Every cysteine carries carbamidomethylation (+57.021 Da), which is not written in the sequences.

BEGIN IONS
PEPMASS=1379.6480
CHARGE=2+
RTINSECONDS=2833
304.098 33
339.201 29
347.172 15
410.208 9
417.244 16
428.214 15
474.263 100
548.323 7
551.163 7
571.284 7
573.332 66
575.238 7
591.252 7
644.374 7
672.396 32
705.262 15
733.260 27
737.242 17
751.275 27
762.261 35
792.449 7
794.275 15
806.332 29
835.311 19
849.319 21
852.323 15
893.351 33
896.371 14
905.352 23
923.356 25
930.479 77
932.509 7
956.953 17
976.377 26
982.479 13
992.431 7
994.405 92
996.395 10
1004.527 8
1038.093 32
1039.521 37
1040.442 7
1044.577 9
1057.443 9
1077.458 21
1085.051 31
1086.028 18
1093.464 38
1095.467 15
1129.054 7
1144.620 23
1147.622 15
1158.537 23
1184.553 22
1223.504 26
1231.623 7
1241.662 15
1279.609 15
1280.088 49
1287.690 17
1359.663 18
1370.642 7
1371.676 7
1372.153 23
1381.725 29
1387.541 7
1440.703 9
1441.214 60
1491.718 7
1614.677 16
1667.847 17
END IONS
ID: TVGDMSCTAAVESYAATIEEVVGEIR
Reliability: very high
Runners-up: none in contention
Formula: C115H188N30O44S2 | Calculated mass: 2757.2837 Da | Precursor error: -0.8 ppm | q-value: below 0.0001 | Stretches of unproven order: T1-V2, G3-S6, E12-A16, T17-I18, E24-R26
Matched peaks:
417.244: y(3)
474.263: y(4)
573.332: y(5)
672.396: y(6)
930.479: y(8)
1144.620: y(10)
1004.527: y(19)^2+
1279.609: y(24)^2+
591.252: b(6)
751.275: b(7)
852.323: b(8)
923.356: b(9)
994.405: b(10)
1093.464: b(11)
1614.677: b(16)
1184.553: y(22)-H2O^2+
733.260: b(7)-H2O
905.352: b(9)-H2O
976.377: b(10)-H2O
1370.642: precursor-H2O^2+
304.098: internal GDM

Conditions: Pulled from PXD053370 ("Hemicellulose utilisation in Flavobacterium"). Sample source (organism): Flavobacterium sp. F52. The sample: strain: DSM2064 (UW101); material: whole cells; medium: minimal A medium with xyloglucan. Proteins were digested with trypsin. Mass spectrometer used: Orbitrap Fusion.